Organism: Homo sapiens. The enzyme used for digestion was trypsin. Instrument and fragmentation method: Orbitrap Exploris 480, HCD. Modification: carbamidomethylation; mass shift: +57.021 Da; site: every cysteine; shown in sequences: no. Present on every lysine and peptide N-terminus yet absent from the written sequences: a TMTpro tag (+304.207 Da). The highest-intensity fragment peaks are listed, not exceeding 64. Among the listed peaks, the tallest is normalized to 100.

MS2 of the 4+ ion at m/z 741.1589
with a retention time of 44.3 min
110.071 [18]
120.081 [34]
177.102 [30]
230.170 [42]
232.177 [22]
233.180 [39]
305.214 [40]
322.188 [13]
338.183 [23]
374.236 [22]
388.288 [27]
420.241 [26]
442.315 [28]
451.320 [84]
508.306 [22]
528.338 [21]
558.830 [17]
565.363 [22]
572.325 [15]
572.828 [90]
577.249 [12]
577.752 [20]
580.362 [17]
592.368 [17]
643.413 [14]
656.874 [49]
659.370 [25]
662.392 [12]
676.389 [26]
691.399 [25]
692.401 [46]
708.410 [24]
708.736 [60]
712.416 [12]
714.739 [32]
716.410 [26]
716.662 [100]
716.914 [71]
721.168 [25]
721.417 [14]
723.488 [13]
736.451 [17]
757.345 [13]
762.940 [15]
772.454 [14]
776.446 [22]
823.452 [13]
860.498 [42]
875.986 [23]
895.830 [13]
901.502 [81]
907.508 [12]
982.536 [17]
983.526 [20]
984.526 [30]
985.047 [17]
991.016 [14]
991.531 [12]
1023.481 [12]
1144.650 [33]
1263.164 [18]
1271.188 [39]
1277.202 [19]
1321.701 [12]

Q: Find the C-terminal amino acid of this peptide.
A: K = lysine.

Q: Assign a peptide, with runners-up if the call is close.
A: DKYEPAAVS(ph)EQGDKK, 99%

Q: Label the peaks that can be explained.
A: cleaved tag (305.214) | b_1 (420.241) | y_2 2+ (442.315) | y_1 (451.320) | b_3 2+ (508.306) | y_4 2+ (528.338) | b_4 2+ (572.828) | y_5 2+ (592.368) | b_6 2+ (656.874) | y_7-H3PO4 2+ (691.399) | parent-H3PO4 4+ (716.662) | parent-H3PO4 4+ isotope (716.914) | y_11-H3PO4 2+ (860.498) | b_13-H3PO4 2+ (991.016) | b_4 (1144.650)

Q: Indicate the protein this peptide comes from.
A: Sodium/potassium-transporting ATPase subunit alpha-1 (ATP1A1, P05023), residues 8 to 22.

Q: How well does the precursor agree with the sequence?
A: The calculated m/z comes out at 741.1573, for an error of +2.1 ppm.

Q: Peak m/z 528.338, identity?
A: The peak at m/z 528.338 belongs to y_4 2+, i.e. the last 4 residues (GDKK), charge 2+.